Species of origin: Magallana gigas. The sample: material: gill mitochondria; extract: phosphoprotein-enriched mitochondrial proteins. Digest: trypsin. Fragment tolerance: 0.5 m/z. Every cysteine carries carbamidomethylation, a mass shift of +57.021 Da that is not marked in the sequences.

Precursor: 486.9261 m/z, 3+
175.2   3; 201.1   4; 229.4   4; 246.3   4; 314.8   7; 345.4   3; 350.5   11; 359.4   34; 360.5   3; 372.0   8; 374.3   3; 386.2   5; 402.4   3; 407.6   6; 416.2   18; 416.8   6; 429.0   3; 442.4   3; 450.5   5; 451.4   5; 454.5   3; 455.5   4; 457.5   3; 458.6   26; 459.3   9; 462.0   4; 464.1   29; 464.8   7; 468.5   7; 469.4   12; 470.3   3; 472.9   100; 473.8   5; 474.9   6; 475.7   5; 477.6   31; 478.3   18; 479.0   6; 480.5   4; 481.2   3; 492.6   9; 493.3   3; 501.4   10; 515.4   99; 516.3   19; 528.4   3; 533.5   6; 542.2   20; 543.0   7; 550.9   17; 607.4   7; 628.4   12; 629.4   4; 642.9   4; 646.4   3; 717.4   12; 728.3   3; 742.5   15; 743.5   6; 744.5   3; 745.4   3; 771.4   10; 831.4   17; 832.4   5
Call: SGDKGNSANIGVIAR 99%
Molecular formula: C59H103N21O22
Calculated monoisotopic mass: 1457.7587 Da
Share of listed intensity explained: 55%
Backbone bonds with an ion: 8 of 14
Measured neutral mass: 1457.756 Da
Stretches of unproven order: S1-S7
Fragment matches:
175.2   3 "y(1)"; 201.1   4 "unassigned"; 229.4   4 "unassigned"; 246.3   4 "y(2)"; 314.8   7 "unassigned"; 345.4   3 "unassigned"; 350.5   11 "unassigned"; 359.4   34 "y(3) or b(8)++"; 360.5   3 "unassigned"; 372.0   8 "y(7)++"; 374.3   3 "unassigned"; 386.2   5 "unassigned"; 402.4   3 "unassigned"; 407.6   6 "unassigned"; 416.2   18 "b(9)++"; 416.8   6 "unassigned"; 429.0   3 "unassigned"; 442.4   3 "unassigned"; 450.5   5 "unassigned"; 451.4   5 "unassigned"; 454.5   3 "unassigned"; 455.5   4 "unassigned"; 457.5   3 "unassigned"; 458.6   26 "unassigned"; 459.3   9 "unassigned"; 462.0   4 "unassigned"; 464.1   29 "unassigned"; 464.8   7 "unassigned"; 468.5   7 "unassigned"; 469.4   12 "unassigned"; 470.3   3 "unassigned"; 472.9   100 "b(10)++"; 473.8   5 "unassigned"; 474.9   6 "unassigned"; 475.7   5 "unassigned"; 477.6   31 "unassigned"; 478.3   18 "unassigned"; 479.0   6 "unassigned"; 480.5   4 "unassigned"; 481.2   3 "unassigned"; 492.6   9 "unassigned"; 493.3   3 "unassigned"; 501.4   10 "b(11)++"; 515.4   99 "y(5)"; 516.3   19 "y(5) isotope"; 528.4   3 "unassigned"; 533.5   6 "unassigned"; 542.2   20 "unassigned"; 543.0   7 "unassigned"; 550.9   17 "b(12)++"; 607.4   7 "b(13)++"; 628.4   12 "y(6)"; 629.4   4 "y(6) isotope"; 642.9   4 "b(14)++"; 646.4   3 "b(7)"; 717.4   12 "b(8)"; 728.3   3 "unassigned"; 742.5   15 "y(7)"; 743.5   6 "y(7) isotope"; 744.5   3 "unassigned"; 745.4   3 "unassigned"; 771.4   10 "unassigned"; 831.4   17 "b(9)"; 832.4   5 "b(9) isotope"